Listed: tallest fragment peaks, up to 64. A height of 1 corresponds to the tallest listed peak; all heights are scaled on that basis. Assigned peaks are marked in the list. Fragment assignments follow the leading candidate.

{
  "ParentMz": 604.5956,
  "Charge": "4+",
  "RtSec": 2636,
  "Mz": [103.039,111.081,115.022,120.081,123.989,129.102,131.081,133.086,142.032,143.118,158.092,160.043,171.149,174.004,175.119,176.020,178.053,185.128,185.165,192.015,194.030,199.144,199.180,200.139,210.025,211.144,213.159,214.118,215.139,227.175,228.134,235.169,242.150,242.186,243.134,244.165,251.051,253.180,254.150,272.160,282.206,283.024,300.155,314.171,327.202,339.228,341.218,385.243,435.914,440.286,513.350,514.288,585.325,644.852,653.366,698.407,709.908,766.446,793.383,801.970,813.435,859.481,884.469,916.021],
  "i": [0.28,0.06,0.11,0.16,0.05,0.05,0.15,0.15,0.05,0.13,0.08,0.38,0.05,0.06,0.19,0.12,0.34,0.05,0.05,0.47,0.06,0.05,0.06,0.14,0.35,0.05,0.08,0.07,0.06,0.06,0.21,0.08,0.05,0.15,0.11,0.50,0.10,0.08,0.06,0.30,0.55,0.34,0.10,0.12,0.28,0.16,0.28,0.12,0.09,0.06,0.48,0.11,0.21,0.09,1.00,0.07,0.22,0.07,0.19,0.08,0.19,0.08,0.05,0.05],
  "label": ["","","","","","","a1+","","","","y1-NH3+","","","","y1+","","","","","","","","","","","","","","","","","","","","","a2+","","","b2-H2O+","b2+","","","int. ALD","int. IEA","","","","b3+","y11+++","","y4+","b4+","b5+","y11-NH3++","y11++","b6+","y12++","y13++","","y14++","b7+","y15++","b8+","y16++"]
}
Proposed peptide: [+57.0215]-TLIEALDAIIPPERPTDKPLR, 65%; other, 35%
Neutral mass: 2414.353 Da

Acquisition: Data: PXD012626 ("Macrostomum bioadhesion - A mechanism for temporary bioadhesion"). Material from Macrostomum lignano was analysed. Sample details: strain: DV1; material: adhesive footprints. Proteolytic enzyme: trypsin. Acquisition details: instrument Q Exactive, fragmentation HCD.